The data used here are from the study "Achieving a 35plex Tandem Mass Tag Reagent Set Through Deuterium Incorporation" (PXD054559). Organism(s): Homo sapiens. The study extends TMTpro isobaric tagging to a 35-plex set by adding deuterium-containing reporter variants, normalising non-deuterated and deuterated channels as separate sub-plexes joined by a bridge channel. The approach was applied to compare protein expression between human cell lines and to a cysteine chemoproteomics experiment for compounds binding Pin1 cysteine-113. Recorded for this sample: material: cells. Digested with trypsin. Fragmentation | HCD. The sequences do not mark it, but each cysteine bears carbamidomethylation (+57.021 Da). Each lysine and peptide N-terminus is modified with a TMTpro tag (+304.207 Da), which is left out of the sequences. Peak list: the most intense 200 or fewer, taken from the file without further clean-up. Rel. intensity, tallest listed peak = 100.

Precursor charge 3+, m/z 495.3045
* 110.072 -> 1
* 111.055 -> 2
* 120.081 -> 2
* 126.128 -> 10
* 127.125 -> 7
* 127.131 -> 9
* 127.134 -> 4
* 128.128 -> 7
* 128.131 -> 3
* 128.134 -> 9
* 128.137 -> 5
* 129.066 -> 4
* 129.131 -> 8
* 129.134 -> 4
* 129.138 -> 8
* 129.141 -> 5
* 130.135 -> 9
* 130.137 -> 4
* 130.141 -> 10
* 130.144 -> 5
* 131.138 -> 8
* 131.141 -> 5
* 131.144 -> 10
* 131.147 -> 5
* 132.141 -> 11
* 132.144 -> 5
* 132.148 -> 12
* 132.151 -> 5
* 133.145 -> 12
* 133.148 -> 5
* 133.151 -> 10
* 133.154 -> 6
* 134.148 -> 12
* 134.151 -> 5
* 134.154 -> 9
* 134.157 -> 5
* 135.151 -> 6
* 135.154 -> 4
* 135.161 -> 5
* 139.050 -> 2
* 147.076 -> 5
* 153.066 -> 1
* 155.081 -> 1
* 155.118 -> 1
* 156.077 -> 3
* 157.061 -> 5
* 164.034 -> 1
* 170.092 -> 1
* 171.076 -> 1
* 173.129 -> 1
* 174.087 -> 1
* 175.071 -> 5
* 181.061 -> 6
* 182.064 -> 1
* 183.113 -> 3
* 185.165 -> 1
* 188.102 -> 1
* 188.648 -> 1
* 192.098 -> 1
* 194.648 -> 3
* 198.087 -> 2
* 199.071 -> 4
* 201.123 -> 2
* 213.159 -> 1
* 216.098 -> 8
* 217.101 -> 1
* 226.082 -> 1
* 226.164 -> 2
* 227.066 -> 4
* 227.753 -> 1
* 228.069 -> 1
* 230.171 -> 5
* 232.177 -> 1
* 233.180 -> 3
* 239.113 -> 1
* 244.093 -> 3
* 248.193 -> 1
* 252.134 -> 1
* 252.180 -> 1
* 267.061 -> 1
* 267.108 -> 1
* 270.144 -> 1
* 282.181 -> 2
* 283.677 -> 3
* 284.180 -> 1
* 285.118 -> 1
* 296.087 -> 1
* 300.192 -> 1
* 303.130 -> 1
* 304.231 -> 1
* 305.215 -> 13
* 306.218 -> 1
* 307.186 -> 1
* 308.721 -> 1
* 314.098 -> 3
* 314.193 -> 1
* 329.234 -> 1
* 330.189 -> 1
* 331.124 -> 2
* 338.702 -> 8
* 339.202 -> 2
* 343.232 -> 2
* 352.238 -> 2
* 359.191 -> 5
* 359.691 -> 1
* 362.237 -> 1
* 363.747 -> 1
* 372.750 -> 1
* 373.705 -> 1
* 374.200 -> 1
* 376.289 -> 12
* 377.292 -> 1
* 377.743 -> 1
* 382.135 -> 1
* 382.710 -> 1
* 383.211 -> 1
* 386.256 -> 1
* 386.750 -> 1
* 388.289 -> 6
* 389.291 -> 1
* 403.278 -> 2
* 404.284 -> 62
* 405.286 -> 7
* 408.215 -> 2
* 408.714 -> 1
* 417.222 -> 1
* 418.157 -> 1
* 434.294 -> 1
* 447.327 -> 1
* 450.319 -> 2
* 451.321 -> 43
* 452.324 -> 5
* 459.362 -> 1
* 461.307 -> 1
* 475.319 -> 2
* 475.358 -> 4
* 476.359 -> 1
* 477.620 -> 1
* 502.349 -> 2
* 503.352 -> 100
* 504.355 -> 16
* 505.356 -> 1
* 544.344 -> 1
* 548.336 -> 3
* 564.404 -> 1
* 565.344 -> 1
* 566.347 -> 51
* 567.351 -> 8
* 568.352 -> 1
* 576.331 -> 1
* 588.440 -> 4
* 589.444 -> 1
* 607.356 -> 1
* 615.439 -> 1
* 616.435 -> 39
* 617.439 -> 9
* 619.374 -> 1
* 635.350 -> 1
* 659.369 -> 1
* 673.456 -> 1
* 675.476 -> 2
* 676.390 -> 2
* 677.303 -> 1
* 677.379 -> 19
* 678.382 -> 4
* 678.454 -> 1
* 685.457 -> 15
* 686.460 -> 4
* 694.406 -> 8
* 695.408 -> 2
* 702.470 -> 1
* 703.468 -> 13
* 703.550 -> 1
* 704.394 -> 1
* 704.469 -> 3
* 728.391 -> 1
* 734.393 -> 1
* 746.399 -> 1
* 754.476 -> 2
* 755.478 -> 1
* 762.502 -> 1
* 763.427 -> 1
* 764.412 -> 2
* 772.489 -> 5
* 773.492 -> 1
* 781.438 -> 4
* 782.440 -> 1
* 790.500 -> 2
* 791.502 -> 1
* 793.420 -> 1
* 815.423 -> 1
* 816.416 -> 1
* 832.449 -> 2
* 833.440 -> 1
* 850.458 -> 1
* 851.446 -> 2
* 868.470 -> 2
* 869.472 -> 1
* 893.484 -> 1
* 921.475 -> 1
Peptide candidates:
  VVLSSQDK - 99%
Modifications: only the fixed ones
Chemical formula: C53[13C]14H116N12[15N]4O20
Monoisotopic mass: 1482.8903 Da
Intensity explained: 87%
Bonds covered: 7 of 7
Matched peaks:
tag reporter 126.128
tag reporter 127.125
tag reporter 127.131
tag reporter 127.134
tag reporter 128.128
tag reporter 128.131
tag reporter 128.134
tag reporter 128.137
tag reporter 129.131
tag reporter 129.134
tag reporter 129.138
tag reporter 129.141
tag reporter 130.135
tag reporter 130.137
tag reporter 130.141
tag reporter 130.144
tag reporter 131.138
tag reporter 131.141
tag reporter 131.144
tag reporter 131.147
tag reporter 132.141
tag reporter 132.144
tag reporter 132.148
tag reporter 132.151
tag reporter 133.145
tag reporter 133.148
tag reporter 133.151
tag reporter 133.154
tag reporter 134.148
tag reporter 134.151
tag reporter 134.154
tag reporter 134.157
tag reporter 135.151
tag reporter 135.154
tag reporter 135.161
internal SS-CO 147.076
internal SS-H2O 157.061
internal LS-CO 173.129
internal SS 175.071
internal LS-H2O 183.113
internal VL-CO 185.165
internal SQ-CO 188.102
internal SQ-H2O 198.087
internal LS 201.123
internal VL 213.159
internal SQ 216.098
internal SQ isotope 217.101
y1++ 226.164
internal QD 244.093
internal VLS-H2O 282.181
y2++ 283.677
y2++ isotope 284.180
internal SSQ-H2O 285.118
internal VLS 300.192
internal SSQ 303.130
whole tag 305.215
whole tag isotope 306.218
internal SQD 331.124
y3-H2O++ 338.702
y3-H2O++ isotope 339.202
a1 376.289
a1 isotope 377.292
y4-NH3++ 382.710
y4-NH3++ isotope 383.211
b1 404.284
b1 isotope 405.286
internal SSQD 418.157
y1-NH3 434.294
y1 451.321
y1 isotope 452.324
a2 475.358
a2 isotope 476.359
b2 503.352
b2 isotope 504.355
b2 2nd isotope 505.356
y2-H2O 548.336
y2 566.347
y2 isotope 567.351
y2 2nd isotope 568.352
a3 588.440
a3 isotope 589.444
b3 616.435
b3 isotope 617.439
a4 675.476
y3-H2O 676.390
y3-NH3 677.379
y3-NH3 isotope 678.382
b4-H2O 685.457
b4-H2O isotope 686.460
y3 694.406
y3 isotope 695.408
b4 703.468
b4 isotope 704.469
a5 762.502
y4-H2O 763.427
y4-NH3 764.412
b5-H2O 772.489
b5-H2O isotope 773.492
y4 781.438
y4 isotope 782.440
b5 790.500
b5 isotope 791.502
y5-H2O 850.458
y5-NH3 851.446
y5 868.470
y5 isotope 869.472